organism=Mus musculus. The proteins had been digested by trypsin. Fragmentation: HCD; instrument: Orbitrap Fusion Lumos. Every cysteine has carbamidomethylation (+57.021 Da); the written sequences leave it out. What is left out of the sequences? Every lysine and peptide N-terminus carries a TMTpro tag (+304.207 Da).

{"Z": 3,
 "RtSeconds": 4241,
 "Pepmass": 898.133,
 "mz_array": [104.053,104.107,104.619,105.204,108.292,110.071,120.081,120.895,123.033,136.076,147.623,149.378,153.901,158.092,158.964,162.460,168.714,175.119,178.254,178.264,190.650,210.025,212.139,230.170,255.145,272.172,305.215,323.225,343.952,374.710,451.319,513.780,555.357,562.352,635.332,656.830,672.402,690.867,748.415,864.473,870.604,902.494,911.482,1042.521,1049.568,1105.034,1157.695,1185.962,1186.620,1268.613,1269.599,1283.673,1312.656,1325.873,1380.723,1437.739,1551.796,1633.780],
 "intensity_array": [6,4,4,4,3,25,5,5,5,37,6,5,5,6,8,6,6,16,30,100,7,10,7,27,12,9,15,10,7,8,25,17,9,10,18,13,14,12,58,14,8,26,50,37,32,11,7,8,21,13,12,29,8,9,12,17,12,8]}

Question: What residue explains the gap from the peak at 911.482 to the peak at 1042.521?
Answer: The gap comes to 131.039. The residue that fits is methionine (M), residue mass 131.040.

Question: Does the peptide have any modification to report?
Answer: No, none.

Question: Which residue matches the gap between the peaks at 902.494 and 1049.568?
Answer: The spacing of 147.074 matches phenylalanine (F), whose residue mass is 147.068.

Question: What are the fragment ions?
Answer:
175.119: y1 +R
272.172: y2 +P
672.402: y6
902.494: y8 +TE
1049.568: y9 +F
1186.620: y10 +H
1283.673: y11 +P
1380.723: y12 +P
690.867: y12^2+
1437.739: y13 +G
1551.796: y14 +N
635.332: b4
748.415: b5 +L
911.482: b6 +Y
1042.521: b7 +M
1312.656: b10 +VNG
1105.034: b18^2+
158.092: y1-NH3
255.145: y2-NH3
104.053: M immonium
110.071: H immonium
120.081: F immonium
136.076: Y immonium
305.215: intact tag

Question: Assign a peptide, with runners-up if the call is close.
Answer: GSEGLYMVNGPPHFTESTVLPR
Match confidence: 0.99

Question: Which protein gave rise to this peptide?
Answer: Eukaryotic translation initiation factor 2A (Eif2a, Q8BJW6), residues 12 to 33.

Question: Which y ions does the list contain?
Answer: y1, y2, y6, y8, y9, y10, y11, y12, y13 and y14.

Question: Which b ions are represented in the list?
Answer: b4, b5, b6, b7, b10 and b18.